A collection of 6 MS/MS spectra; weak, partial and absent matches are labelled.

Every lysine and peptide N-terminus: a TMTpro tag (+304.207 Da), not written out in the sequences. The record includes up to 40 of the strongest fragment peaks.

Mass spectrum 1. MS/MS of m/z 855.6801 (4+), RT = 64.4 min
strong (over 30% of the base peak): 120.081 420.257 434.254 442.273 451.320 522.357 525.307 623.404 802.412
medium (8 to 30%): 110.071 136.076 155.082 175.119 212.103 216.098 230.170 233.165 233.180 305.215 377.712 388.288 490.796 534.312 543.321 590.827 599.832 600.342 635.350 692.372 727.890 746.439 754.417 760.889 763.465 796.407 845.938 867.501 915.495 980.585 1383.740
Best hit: HTGPGLLSMANSGP[+15.9949]NTNGSQFFLTCDK as its M+1 isotope
Probability correct: 0.85
Organism: Homo sapiens
Annotated peaks: Imm-F (120.081), y(1) (451.320), b(2)-H2O (525.307), b(6)^2 (434.254), b(1) (442.273), b(5)^2 (377.712), b(7)^2 (490.796), b(8)^2 (534.312), cleaved tag (305.215), b(3) (600.342), b(6) (867.501), b(10)^2 (635.350), b(11)^2 (692.372), internal-GPG (212.103), Imm-H (110.071), b(7) (980.585), b(2) (543.321), b(9)-H2O^2 (590.827), b(11) (1383.740), internal-NT (216.098), b(9)^2 (599.832), internal-GP (155.082), b(5) (754.417)

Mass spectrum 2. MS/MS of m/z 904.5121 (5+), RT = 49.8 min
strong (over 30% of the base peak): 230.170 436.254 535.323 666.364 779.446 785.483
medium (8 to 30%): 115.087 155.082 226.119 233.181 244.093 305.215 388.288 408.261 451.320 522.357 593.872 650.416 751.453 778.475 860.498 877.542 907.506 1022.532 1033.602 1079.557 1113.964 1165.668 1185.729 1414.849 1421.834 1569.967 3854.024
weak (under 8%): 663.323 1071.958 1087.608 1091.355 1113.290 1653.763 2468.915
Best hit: MVMIQDGPQNTGADKPLRITGDPYKVQQAK as its M+2 isotope
Probability correct: 0.80
Other candidates: MVMIQDGPQN[+0.9840]TGADKPLRITGDPYKVQQAK as its M+1 isotope, probability 0.05
Organism: Homo sapiens
Annotated peaks (top candidate): b(3) (666.364), b(2) (535.323), b(4) (779.446), b(1) (436.254), y(8)^2 (785.483), cleaved tag (305.215), y(1) (451.320), b(6) (1022.532), b(7) (1079.557), y(2) (522.357), b(5) (907.506), y(4) (778.475), internal-PQ (226.119), y(5) (877.542), internal-QD (244.093), y(8) (1569.967), a(4) (751.453), y(3) (650.416), y(20)^3 (1033.602), internal-GP (155.082), y(24)^3 (1165.668), a(1) (408.261)

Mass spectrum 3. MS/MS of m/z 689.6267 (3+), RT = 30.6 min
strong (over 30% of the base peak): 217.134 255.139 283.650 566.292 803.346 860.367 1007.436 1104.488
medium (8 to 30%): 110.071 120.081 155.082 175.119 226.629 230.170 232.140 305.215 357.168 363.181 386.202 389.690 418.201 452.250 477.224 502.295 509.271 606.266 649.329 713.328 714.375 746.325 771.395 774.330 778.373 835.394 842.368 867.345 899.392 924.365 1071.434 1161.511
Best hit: MGGM[+31.9898]EGPFGGGM[+15.9949]ENMGR
Probability correct: 0.55
Other candidates: M[+31.9898]GGMEGPFGGGM[+15.9949]ENMGR, probability 0.35
Organism: Homo sapiens
Annotated peaks (top candidate): y(9)-CH4SO (860.367), y(10)-CH4SO (1007.436), y(8)-CH4SO (803.346), y(11)-CH4SO (1104.488), b(6) (899.392), y(9) (924.365), y(1) (175.119), y(4) (477.224), Imm-F (120.081), b(4) (713.328), cleaved tag (305.215), y(5) (606.266), y(2) (232.140), y(7)-CH4SO (746.325), b(5) (842.368), y(8) (867.345), y(3) (363.181), y(10) (1071.434), y(12)-CH4SO (1161.511)

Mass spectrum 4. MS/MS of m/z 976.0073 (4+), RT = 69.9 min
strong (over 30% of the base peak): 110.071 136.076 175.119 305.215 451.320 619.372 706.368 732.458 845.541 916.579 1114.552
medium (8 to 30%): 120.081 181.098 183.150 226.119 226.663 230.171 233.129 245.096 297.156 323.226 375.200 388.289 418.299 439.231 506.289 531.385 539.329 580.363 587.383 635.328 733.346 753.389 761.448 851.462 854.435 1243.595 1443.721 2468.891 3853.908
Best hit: NSLLIAPM[+15.9949]PTASTAQILGNNESIEPYTSNIYTR as its M+1 isotope
Probability correct: 0.75
Other candidates: NSLLIAPM[+15.9949]PTASTAQILGN[+0.9840]NESIEPYTSNIYTR, probability 0.05
Organism: Homo sapiens
Annotated peaks (top candidate): b(4) (732.458), y(9) (1114.552), Imm-Y (136.076), cleaved tag (305.215), b(6) (916.579), b(3) (619.372), b(5) (845.541), y(1) (175.119), b(2) (506.289), internal-PM[+15.9949] (245.096), y(10) (1243.595), y(12) (1443.721), y(3) (439.231), y(6) (753.389), y(7) (854.435)

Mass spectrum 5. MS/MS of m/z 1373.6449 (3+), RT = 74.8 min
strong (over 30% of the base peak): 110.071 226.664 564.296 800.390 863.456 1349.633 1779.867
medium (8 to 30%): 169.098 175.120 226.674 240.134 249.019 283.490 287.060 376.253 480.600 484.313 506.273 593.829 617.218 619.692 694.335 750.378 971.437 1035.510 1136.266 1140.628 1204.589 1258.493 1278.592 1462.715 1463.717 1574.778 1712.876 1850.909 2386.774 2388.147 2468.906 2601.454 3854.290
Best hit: GSDWLGDQDAIHYM[+15.9949]TEQAPAAVVELENYGMPFSR as its M+1 isotope
Probability correct: 0.85
Organism: Homo sapiens
Annotated peaks: Imm-H (110.071), y(16) (1779.867), b(3) (564.296), b(10) (1349.633), b(5) (863.456), b(12)^2 (800.390), b(11) M+1 (1463.717), b(4) (750.378), b(9) (1278.592), y(8) (971.437), b(11) (1462.715), y(6) (694.335), internal-APA (240.134), b(7) (1035.510), y(17) (1850.909), y(4) (506.273), internal-AP (169.098), y(1) (175.120)

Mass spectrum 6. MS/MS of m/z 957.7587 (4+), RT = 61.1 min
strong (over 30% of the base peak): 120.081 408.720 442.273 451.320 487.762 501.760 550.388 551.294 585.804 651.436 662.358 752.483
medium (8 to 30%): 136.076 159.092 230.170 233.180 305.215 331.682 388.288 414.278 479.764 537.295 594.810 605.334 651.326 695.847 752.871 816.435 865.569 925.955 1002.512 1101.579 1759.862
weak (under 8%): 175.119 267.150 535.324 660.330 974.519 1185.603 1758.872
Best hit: HYGPGWVSMANAGKDTN[+0.9840]GSQFFITTVK as its M+1 isotope
Probability correct: 0.45
Other candidates: HYGPGWVSMANAGKDTNGSQFFITTVK as its M+2 isotope, probability 0.40
Organism: Homo sapiens
Annotated peaks (top candidate): y(1) (451.320), y(4) (752.483), b(8)-H2O^2 (585.804), y(2) (550.388), b(1) (442.273), b(6)^2 (501.760), y(3) (651.436), Imm-F (120.081), b(5)^2 (408.720), b(3) (662.358), b(7)^2 (551.294), b(8)^2 (594.810), b(2) (605.334), cleaved tag (305.215), Imm-W (159.092), b(9)-H2O^2 (651.326), y(5) (865.569), b(5) (816.435), a(1) (414.278), b(7) (1101.579), b(3)^2 (331.682), b(6) (1002.512), b(10)^2 (695.847), Imm-Y (136.076), b(11)^2 (752.871), a(6) (974.519), b(9)^2 (660.330)

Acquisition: Sample source (organism): Homo sapiens. Sample conditions: strain: LNCaP; material: nuclear lysate. Proteins were cut into peptides with trypsin. Acquisition details: instrument Orbitrap Exploris 480, fragmentation HCD.